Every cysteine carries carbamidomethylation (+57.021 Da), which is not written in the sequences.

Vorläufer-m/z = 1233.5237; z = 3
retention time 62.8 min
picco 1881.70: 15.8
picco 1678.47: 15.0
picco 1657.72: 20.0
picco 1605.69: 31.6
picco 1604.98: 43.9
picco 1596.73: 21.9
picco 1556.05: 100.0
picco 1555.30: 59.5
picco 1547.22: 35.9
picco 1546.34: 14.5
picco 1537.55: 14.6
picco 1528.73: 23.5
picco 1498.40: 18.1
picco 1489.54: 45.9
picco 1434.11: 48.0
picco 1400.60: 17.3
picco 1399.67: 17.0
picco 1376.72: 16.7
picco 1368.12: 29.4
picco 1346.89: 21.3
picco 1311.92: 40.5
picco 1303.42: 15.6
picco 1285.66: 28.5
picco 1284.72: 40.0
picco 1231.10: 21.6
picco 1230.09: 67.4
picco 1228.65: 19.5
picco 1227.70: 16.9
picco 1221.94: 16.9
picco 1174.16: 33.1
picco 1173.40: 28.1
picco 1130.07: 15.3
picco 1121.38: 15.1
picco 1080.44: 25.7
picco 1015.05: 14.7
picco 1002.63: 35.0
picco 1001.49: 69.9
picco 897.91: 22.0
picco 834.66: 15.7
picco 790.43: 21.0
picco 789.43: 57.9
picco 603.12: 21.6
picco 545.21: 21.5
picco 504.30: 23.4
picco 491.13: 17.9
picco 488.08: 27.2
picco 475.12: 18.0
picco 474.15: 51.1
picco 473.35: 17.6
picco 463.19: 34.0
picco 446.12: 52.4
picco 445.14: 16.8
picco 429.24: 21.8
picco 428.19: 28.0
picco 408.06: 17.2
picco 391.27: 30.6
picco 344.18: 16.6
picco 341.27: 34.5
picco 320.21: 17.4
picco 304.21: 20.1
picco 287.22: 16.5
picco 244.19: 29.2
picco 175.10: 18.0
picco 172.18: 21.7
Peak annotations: {"b2": 172.18, "y1": 175.10, "b3 or y2-NH3": 287.22, "y2": 304.21, "b4": 344.18, "y3": 391.27, "b5-H2O": 473.35, "b5-NH3": 474.15, "b5-NH3 isotope": 475.12, "b5": 491.13, "y4": 504.30, "y6": 789.43, "y6 isotope": 790.43, "y15 2+": 897.91, "y8": 1001.49, "y8 isotope": 1002.63, "y17 2+": 1015.05, "y18 2+": 1080.44, "y20 2+": 1173.40, "y21 2+": 1230.09, "y11": 1284.72, "y11 isotope": 1285.66, "y22 2+": 1311.92, "y12": 1399.67, "y12 isotope": 1400.60, "y24 2+": 1434.11, "y13": 1528.73, "y26-H2O 2+": 1546.34, "y26 2+": 1555.30, "y27 2+": 1604.98, "y14": 1657.72, "y28 2+": 1678.47, "y16": 1881.70}
Best hit: NGDGFVDQDEYIADMFSHEEN(+0.98)GPEPDWVLSER - 95%
Modified residues: deamidation on N21
Matched intensity: 54%
Bonds covered: 22 of 31
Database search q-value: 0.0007
Source protein: Reticulocalbin-1 (RCN1, Q15293)
Protein positions: 218-249
Species: Homo sapiens
Measured neutral mass: 3697.549 Da
Order not fixed by the main ion series: N1-G2, D3-G4, D7-Q8, D9-E10, A13-D14, G22-E24, P25-D26, W27-V28

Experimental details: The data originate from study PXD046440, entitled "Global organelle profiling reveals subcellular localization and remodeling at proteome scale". Species listed for the study: Homo sapiens and Human coronavirus OC43. Sample details: strain: HEK293; material: cells. Cleavage enzyme: trypsin. Mass spectrometer: Orbitrap Fusion Lumos. Fragmentation method: HCD. Fragments were measured at unit resolution, so match them within 0.5 m/z.